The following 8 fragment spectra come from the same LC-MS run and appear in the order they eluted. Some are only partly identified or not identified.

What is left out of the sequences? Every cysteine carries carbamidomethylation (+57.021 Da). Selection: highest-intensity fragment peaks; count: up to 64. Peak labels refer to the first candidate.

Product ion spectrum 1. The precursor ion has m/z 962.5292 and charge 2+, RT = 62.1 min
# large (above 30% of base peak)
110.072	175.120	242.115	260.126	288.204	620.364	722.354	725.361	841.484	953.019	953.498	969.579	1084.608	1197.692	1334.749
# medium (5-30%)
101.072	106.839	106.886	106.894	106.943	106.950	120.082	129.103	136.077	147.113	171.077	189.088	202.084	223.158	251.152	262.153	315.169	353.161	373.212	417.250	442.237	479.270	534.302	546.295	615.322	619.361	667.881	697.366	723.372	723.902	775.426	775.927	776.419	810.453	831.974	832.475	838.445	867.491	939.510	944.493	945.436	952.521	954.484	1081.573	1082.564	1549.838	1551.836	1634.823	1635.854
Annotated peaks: 175.120 y1 | 288.204 y2 | 417.250 y3 | 546.295 y4 | 841.484 y7 | 969.579 y8 | 1084.608 y9 | 1197.692 y10 | 1334.749 y11 | 667.881 y11²⁺ | 1549.838 y13 | 775.426 y13²⁺ | 831.974 y14²⁺ | 867.491 y15²⁺ | 189.088 b2 | 260.126 b3 | 373.212 b4 | 725.361 b7 | 838.445 b8 | 1081.573 b10 | 534.302 y9-NH3²⁺ | 171.077 b2-H2O | 242.115 b3-H2O | 442.237 b5-H2O | 697.366 a7 | 810.453 a8 | 952.521 precursor-H2O²⁺ | 953.019 precursor-NH3²⁺ | 223.158 int. HI-CO | 251.152 int. HI | 353.161 int. SQH | 101.072 imm Q | 110.072 imm H | 775.927 y13²⁺ 13C | 832.475 y14²⁺ 13C
ID: TSALSQHIDKPVVEEIR as its M+2 isotope - confident, 99%
Source protein: Mitochondrial 37S ribosomal protein MRPS16 (CAALFM_C701020CA, A0A1D8PQR2)

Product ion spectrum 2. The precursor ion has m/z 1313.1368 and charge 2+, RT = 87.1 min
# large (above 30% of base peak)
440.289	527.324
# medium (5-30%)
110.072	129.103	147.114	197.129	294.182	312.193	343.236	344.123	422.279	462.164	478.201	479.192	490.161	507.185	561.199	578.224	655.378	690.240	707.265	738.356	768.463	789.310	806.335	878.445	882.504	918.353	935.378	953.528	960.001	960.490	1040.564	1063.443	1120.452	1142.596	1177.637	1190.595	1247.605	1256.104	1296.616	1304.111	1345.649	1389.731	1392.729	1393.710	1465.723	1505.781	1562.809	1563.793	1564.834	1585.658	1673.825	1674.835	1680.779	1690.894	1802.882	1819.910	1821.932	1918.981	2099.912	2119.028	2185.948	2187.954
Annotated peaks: 147.114 y1 | 343.236 y3 | 440.289 y4 | 527.324 y5 | 655.378 y6 | 768.463 y7 | 882.504 y8 | 953.528 y9 | 1040.564 y10 | 1177.637 y11 | 1392.729 y13 | 1505.781 y14 | 1562.809 y15 | 1690.894 y16 | 1819.910 y17 | 1918.981 y18 | 960.001 y18²⁺ | 1256.104 y23²⁺ | 344.123 b3 | 507.185 b4 | 578.224 b5 | 707.265 b6 | 806.335 b7 | 935.378 b8 | 1063.443 b9 | 1120.452 b10 | 1585.658 b14 | 2185.948 b20 | 129.103 y1-H2O | 422.279 y4-H2O | 1802.882 y17-NH3 | 1247.605 y23-NH3²⁺ | 490.161 b4-NH3 | 561.199 b5-NH3 | 690.240 b6-NH3 | 789.310 b7-NH3 | 918.353 b8-NH3 | 479.192 a4 | 1304.111 precursor-H2O²⁺ | 197.129 int. PV | 294.182 int. PPV | 110.072 imm H
ID: NN(+0.98)NYAEVEQGISQHSANLQSPPVK - likely, 75% / NNN(+0.98)YAEVEQGISQHSANLQSPPVK - unlikely, 20%
The fragments leave the site open.
Source protein: Copper transport protein CTR1 (CTR1, Q59NP1)

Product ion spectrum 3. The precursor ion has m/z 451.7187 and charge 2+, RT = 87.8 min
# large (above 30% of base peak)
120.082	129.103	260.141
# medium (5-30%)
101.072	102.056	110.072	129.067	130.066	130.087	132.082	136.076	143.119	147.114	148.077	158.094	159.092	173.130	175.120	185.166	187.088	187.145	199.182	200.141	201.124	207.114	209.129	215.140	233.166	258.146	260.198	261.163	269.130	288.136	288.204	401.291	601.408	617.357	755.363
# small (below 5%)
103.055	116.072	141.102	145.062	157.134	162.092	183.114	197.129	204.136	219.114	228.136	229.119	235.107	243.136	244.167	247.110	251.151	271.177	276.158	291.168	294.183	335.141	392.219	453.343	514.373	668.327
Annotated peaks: 147.114 y1 | 291.168 y3 | 392.219 y4 | 668.327 y6 | 755.363 y7 | 235.107 b2 | 129.103 y1-H2O | 130.087 y1-NH3 | 207.114 a2 | 102.056 imm E | 120.082 imm F
ID: FSEFTGSK - likely, 65%

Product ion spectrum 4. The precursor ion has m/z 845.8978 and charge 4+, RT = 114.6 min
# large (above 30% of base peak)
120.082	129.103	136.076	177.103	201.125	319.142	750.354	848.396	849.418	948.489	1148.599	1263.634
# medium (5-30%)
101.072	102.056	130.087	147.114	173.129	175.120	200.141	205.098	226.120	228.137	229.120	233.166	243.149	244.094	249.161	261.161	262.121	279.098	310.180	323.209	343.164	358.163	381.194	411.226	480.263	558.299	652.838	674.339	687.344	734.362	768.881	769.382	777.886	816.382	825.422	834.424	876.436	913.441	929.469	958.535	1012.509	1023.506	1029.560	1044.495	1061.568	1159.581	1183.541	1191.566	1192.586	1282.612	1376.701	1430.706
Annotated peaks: 147.114 y1 | 310.180 y2 | 411.226 y3 | 558.299 y4 | 687.344 y5 | 816.382 y6 | 929.469 y7 | 1044.495 y8 | 1191.566 y9 | 243.149 b2 | 652.838 b12²⁺ | 734.362 b13²⁺ | 777.886 b14²⁺ | 834.424 b15²⁺ | 1282.612 b22²⁺ | 129.103 y1-H2O | 130.087 y1-NH3 | 226.120 b2-NH3 | 768.881 b14-H2O²⁺ | 825.422 b15-H2O²⁺ | 323.209 int. PPK | 343.164 int. QVD | 358.163 int. DLE | 101.072 imm Q | 102.056 imm E | 120.082 imm F | 136.076 imm Y | 769.382 b14-H2O²⁺ 13C
ID: KNPPKPQVDENGYSIYDDQFDLEEFTYK as its M+1 isotope - probable, 85% / KNPPKPQVDENGYSIYDDQ(+0.98)FDLEEFTYK - unlikely, 10%
The 1 Da shift has two readings: isotope or deamidation.
Source protein: Very long-chain fatty acid transport protein (FAT1, Q59NN4)

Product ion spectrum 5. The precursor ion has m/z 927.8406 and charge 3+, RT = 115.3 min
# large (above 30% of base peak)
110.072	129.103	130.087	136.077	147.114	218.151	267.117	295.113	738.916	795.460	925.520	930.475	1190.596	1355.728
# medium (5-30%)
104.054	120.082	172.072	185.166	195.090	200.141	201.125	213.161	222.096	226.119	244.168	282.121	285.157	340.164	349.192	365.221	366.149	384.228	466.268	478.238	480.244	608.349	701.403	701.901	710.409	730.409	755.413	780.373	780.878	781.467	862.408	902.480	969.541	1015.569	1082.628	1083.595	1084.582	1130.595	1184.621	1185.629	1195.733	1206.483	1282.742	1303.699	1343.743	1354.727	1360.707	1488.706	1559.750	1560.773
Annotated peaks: 147.114 y1 | 218.151 y2 | 349.192 y3 | 478.238 y4 | 930.475 y8 | 1190.596 y10 | 1360.707 y12 | 781.467 b7 | 969.541 b9 | 1082.628 b10 | 1282.742 b12 | 710.409 b13²⁺ | 738.916 b14²⁺ | 795.460 b15²⁺ | 925.520 b17²⁺ | 129.103 y1-H2O | 130.087 y1-NH3 | 200.141 y2-H2O | 201.125 y2-NH3 | 1303.699 y24-NH3²⁺ | 701.403 b13-H2O²⁺ | 701.901 b13-NH3²⁺ | 730.409 b14-NH3²⁺ | 195.090 int. HG | 226.119 int. PQ | 282.121 int. SHG | 340.164 int. PQN | 104.054 imm M | 110.072 imm H | 136.077 imm Y
ID: RPVVSLESTIISHGLPYPQNIEMAK as its M+2 isotope - confident, 98%

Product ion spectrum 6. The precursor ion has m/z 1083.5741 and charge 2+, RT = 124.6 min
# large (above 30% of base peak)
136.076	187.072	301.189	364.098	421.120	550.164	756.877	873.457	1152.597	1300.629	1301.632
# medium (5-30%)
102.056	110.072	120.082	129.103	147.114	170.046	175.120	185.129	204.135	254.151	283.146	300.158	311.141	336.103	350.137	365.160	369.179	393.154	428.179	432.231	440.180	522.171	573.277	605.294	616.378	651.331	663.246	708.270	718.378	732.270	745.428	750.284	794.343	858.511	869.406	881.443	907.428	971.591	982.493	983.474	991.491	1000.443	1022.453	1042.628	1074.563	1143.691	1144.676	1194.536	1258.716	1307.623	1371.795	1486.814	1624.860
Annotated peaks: 175.120 y1 | 616.378 y5 | 745.428 y6 | 858.511 y7 | 971.591 y8 | 1042.628 y9 | 1143.691 y10 | 1258.716 y11 | 1371.795 y12 | 1486.814 y13 | 185.129 b2 | 794.343 b7 | 907.428 b8 | 1022.453 b9 | 1194.536 b11 | 1307.623 b12 | 982.493 y17-NH3²⁺ | 1074.563 precursor-NH3²⁺ | 102.056 imm E | 110.072 imm H
ID: AIENNHDIDTALLELNTLR as its M+1 isotope - confident, 99%
Source protein: Translation initiation factor eIF2B subunit epsilon (GCD6, P87163)

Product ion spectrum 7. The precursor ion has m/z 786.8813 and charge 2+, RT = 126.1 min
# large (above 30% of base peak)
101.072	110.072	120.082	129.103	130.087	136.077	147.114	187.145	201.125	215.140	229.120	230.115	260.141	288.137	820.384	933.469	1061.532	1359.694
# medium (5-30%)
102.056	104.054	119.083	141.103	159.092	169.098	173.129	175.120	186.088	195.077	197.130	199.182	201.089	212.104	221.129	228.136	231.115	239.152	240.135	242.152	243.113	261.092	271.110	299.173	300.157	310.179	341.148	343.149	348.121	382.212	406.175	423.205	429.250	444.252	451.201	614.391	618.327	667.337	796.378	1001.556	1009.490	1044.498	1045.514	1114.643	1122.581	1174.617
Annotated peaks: nothing assigned
ID: unknown

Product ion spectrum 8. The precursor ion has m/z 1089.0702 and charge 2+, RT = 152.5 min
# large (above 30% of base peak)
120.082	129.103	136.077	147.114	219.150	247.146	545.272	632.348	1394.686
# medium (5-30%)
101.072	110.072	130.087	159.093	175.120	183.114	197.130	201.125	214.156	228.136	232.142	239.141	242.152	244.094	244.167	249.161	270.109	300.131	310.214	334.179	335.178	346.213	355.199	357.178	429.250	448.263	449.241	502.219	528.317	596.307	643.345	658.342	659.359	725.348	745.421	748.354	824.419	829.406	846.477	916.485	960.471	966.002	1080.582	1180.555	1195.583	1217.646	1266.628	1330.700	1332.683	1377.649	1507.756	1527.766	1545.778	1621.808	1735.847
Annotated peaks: 147.114 y1 | 335.178 y3 | 448.263 y4 | 632.348 y6 | 745.421 y7 | 846.477 y8 | 1080.582 y10 | 1217.646 y11 | 1330.700 y12 | 966.002 y18²⁺ | 247.146 b2 | 346.213 b3 | 748.354 b7 | 1545.778 b14 | 129.103 y1-H2O | 130.087 y1-NH3 | 429.250 b4-H2O | 829.406 b8-H2O | 1527.766 b14-H2O | 219.150 a2 | 183.114 int. VT-H2O | 201.125 int. VT | 355.199 int. PSLG | 449.241 int. SFTI | 110.072 imm H | 120.082 imm F
ID: FVVTAN(+0.98)DVIHSFTIPSLGMK - probable, 95%
Source protein: Cytochrome c oxidase subunit 2 (COX2, Q9B8D8)

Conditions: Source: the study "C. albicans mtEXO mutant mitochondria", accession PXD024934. This sample is of Candida albicans origin. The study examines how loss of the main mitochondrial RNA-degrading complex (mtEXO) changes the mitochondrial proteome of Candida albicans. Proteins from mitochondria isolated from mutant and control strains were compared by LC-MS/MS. Conditions of this sample: material: isolated mitochondria; extract: FASP trypsin digest. Protein cleavage by trypsin. Instrument = LTQ Orbitrap Elite; fragmentation = HCD.